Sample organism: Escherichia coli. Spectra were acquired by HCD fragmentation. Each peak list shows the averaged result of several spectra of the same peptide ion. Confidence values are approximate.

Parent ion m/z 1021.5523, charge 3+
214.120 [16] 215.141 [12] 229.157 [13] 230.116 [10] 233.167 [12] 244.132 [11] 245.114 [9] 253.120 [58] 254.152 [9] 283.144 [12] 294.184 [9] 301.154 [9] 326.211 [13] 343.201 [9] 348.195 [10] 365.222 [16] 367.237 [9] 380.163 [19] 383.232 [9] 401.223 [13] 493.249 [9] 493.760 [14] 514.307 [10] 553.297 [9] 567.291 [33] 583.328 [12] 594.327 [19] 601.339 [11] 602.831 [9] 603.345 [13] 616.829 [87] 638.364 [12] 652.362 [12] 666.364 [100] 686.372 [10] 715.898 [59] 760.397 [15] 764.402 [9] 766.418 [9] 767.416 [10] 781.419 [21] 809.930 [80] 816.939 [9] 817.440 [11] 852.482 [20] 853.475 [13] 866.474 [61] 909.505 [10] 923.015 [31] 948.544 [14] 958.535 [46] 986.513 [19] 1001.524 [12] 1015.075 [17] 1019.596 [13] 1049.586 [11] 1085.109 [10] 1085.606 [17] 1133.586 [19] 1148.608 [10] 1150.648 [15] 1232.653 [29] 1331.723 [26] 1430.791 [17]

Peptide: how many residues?
Peptide length = 28 residues.

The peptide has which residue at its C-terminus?
That is serine (S).

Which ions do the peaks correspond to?
- y(2), 253.120
- b(6), 686.372
- b(9), 986.513
- b(9)++, 493.760
- b(10), 1133.586
- b(10)++, 567.291
- b(11), 1232.653
- b(11)++, 616.829
- b(12), 1331.723
- b(12)++, 666.364
- b(13), 1430.791
- b(13)++, 715.898
- b(14)++, 781.419
- b(15)++, 809.930
- b(16)++, 866.474
- b(17)++, 923.015
- b(18)++, 958.535
- b(19)++, 1015.075
- b(22)++, 1150.648
- y(3)-H2O, 348.195
- b(20)-H2O++, 1049.586
- b(21)-H2O++, 1085.109
- b(21)-NH3++, 1085.606
- internal NV, 214.120
- internal SNV-H2O, 283.144
- internal SNV, 301.154
- internal AISA, 343.201
- internal VMGL, 401.223

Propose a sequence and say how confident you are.
KYSGHISNVFVVVMGLIAISAIFYSLFS
Assignment confidence: 99%

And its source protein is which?
Serine transporter SdaC (sdaC, P0AAD6), residues 402 to 429.

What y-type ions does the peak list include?
y2.

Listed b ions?
b6, b9, b10, b11, b12, b13, b14, b15, b16, b17, b18, b19 and b22.

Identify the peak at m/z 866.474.
At m/z 866.474: b(16)++, corresponding to the first 16 residues (KYSGHISNVFVVVMGL), charge 2+.